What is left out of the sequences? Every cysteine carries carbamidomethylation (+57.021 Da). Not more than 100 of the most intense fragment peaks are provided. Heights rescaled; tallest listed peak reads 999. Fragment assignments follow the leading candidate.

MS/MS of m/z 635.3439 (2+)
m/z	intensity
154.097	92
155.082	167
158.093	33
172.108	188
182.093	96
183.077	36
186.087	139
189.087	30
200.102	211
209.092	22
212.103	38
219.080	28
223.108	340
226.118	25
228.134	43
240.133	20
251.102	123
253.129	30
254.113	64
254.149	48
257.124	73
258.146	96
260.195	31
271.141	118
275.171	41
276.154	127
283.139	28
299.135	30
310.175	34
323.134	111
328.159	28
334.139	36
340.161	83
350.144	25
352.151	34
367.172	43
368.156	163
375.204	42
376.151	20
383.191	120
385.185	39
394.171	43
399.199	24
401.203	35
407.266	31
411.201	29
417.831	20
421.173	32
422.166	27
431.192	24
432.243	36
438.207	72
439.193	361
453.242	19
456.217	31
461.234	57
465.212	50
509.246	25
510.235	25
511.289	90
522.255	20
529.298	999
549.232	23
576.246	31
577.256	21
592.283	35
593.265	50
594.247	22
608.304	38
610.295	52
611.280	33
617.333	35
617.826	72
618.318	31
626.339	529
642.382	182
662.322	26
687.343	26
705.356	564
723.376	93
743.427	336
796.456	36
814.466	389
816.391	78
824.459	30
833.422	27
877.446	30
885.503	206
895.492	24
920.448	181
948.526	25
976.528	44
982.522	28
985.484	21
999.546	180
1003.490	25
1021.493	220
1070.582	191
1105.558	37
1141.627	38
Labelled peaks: y2 +EK (276.154); y4 +GV (432.243); y5 +P (529.298); y6 +L (642.382); y7 +T (743.427); y8 +A (814.466); y9 +A (885.503); y10 +N (999.546); y11 +A (1070.582); y12 +A (1141.627); b2 +QA (200.102); b3 +A (271.141); b4 +N (385.185); b5 +A (456.217); y2-18 (258.146); y5-18 (511.289); y8-18 (796.456); y10-17 (982.522); b2-18 (182.093); b2-17 (183.077); b3-18 (253.129); b3-17 (254.113); b4-18 (367.172); b4-17 (368.156); b5-18 (438.207); b5-17 (439.193); b6-18 (509.246); b6-17 (510.235); b7-18 (610.295); b7-17 (611.280); b8-18 (723.376); b10-18 (877.446); b11-18 (976.528); b12-18 (1105.558); a2 (172.108); p-18^2 (626.339); int. PG (155.082); int. AN-28 (158.093); int. AN (186.087); int. PGV (254.149); int. AAN (257.124); int. AANA (328.159); int. PGVE (383.191)
Peptide matches:
1. QAANAATLPGVEK, very strong, 99%
Mods: none | Error: +0.6 ppm | Intensity explained: 64% | Bonds covered: 10 of 12 | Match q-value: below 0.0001 | Observed mass: 1268.673 Da

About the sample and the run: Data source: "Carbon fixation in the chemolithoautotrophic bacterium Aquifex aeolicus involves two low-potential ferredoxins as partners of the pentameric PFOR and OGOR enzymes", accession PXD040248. organism=Aquifex aeolicus. The sample: strain: VF5; material: cells; medium: SME mineral medium with thiosulfate under H2/CO2; time: late exponential phase; extract: total protein extract (5% SDS), S-Trap digestion. Proteins were cut into peptides with trypsin. Spectra were recorded on Q Exactive using HCD fragmentation.